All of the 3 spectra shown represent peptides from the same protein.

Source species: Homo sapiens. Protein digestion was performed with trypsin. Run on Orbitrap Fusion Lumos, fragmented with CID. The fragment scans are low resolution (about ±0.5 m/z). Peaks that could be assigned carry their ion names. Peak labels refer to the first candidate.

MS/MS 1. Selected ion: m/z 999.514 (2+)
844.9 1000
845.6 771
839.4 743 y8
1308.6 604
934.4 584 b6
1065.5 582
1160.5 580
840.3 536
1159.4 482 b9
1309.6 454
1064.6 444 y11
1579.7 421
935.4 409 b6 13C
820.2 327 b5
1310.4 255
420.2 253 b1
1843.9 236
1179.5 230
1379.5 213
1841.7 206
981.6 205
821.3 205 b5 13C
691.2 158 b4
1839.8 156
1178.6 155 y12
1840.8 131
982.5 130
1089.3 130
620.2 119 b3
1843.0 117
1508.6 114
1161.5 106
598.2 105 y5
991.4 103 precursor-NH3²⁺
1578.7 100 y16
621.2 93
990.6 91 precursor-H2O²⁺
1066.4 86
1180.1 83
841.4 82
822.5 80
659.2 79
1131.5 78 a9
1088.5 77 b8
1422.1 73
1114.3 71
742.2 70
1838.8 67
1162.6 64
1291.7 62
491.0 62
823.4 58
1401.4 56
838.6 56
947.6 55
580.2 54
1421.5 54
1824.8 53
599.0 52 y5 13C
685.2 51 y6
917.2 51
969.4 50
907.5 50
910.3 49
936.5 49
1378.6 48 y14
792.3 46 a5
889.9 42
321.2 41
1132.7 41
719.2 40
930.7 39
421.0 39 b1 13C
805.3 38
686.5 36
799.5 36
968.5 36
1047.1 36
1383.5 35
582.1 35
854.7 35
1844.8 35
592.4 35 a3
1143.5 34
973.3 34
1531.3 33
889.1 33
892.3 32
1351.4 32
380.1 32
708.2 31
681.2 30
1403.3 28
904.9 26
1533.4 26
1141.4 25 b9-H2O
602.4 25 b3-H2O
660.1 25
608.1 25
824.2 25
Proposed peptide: (+304.21)-DAEAENPGAPGSPLNVR - 99%

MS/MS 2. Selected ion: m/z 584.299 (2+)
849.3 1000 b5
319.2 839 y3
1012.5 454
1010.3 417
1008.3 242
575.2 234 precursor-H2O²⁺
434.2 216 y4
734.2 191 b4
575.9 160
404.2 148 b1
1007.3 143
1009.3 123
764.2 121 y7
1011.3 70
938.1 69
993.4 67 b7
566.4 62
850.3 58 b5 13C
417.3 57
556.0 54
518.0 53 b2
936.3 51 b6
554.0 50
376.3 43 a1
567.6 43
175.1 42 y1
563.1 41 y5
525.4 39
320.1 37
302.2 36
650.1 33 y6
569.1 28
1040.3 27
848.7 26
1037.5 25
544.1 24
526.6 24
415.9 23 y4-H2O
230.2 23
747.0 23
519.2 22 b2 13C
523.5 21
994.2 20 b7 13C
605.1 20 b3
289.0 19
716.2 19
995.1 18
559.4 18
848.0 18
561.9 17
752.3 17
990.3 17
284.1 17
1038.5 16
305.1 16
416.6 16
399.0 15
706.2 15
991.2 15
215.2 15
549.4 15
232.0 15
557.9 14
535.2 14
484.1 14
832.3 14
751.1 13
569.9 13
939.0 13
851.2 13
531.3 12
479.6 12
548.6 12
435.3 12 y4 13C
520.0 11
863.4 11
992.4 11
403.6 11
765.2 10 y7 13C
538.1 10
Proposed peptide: (+304.21)-VNSEDSGR - 99%

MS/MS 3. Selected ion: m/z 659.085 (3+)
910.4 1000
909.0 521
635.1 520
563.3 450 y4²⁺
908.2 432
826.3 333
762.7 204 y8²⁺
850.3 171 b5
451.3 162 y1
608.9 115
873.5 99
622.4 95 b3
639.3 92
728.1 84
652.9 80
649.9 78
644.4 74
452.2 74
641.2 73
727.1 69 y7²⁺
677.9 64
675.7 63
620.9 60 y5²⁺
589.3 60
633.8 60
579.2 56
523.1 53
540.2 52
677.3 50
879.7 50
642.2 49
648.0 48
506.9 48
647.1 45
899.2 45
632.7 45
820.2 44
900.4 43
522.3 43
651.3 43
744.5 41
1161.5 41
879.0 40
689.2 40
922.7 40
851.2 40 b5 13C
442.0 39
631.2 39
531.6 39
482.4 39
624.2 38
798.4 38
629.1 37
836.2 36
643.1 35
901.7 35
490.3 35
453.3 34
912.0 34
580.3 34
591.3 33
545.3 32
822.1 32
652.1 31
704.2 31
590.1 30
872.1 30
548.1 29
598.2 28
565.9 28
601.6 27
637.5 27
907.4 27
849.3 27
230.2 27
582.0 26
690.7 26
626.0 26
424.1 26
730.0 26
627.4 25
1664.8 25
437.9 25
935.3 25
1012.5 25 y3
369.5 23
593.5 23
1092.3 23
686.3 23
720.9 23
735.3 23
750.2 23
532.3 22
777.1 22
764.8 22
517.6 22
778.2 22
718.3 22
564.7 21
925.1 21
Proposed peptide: (+304.21)-FAVLDLEK(+304.21)K(+304.21) - 99%

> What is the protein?
Myomesin-3 (MYOM3, Q5VTT5).

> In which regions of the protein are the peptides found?
DAEAENPGAPGSPLNVR (364-380), FAVLDLEKK (560-568), VNSEDSGR (1397-1404).

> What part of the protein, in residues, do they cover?
Covered residues: 34/1437 (2%).